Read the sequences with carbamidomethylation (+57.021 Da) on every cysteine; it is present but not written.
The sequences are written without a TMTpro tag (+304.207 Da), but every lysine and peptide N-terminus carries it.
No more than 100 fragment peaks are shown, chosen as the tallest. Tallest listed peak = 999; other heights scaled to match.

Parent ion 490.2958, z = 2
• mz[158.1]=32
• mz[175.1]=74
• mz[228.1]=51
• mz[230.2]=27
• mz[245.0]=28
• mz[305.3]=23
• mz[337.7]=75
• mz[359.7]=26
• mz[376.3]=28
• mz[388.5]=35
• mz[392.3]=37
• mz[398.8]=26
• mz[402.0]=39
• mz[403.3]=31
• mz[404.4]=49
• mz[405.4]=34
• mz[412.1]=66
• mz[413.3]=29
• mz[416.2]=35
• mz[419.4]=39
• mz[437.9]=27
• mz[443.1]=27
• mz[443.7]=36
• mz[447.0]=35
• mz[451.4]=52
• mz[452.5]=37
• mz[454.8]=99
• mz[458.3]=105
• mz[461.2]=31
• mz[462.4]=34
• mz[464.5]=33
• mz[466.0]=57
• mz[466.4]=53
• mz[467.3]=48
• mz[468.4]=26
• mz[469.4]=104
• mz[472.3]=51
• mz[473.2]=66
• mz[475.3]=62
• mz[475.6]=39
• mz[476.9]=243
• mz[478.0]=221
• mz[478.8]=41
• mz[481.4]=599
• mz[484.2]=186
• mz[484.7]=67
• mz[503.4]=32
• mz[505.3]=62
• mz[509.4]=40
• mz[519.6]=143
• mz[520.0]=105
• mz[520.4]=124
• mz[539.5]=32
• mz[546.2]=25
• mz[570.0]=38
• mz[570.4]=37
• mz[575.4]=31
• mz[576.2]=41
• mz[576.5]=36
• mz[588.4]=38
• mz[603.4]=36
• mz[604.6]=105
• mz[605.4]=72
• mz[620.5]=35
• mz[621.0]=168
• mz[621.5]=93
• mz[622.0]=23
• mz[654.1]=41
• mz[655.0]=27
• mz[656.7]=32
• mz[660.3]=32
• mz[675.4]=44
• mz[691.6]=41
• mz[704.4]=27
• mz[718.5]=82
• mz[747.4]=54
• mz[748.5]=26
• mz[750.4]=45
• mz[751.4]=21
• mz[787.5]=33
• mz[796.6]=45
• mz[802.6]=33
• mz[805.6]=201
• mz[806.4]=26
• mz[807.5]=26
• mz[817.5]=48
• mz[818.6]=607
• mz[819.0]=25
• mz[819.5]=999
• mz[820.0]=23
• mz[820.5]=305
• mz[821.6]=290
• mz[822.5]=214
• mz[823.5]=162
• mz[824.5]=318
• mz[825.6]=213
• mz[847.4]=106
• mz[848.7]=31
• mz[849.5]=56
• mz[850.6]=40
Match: SLVSGGR
P(correct): 0.95
PTMs: only the fixed ones | Molecular formula: C35[13C]7H75N11[15N]2O13 | Monoisotopic mass: 978.5783 Da | Matched intensity: 17% | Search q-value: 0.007 | Order not fixed by the main ion series: none
Peaks accounted for:
175.1	y1
376.3	y4
475.3	y5
588.4	y6
392.3	b1
505.3	b2
604.6	b3
691.6	b4
805.6	b6
458.3	y5-NH3
570.4	y6-H2O
787.5	b6-H2O
481.4	precursor-H2O 2+
806.4	b6 iso1

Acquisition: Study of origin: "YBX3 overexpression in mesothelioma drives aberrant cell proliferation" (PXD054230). The specimen is from Homo sapiens. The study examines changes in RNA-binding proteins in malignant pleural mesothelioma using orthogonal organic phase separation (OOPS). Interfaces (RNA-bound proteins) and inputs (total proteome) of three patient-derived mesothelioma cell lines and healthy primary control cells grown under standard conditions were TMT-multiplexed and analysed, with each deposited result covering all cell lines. Conditions of this sample: material: cultured cells; extract: OOPS interface (RNA-bound proteins); mixed conditions: mesothelioma patient-derived cell lines 7T, 8T, 13T and healthy primary control cells. The sample was digested using trypsin. Instrument and fragmentation method: Orbitrap Fusion Lumos, CID. Low-resolution MS/MS; allow 0.5 m/z on fragment masses.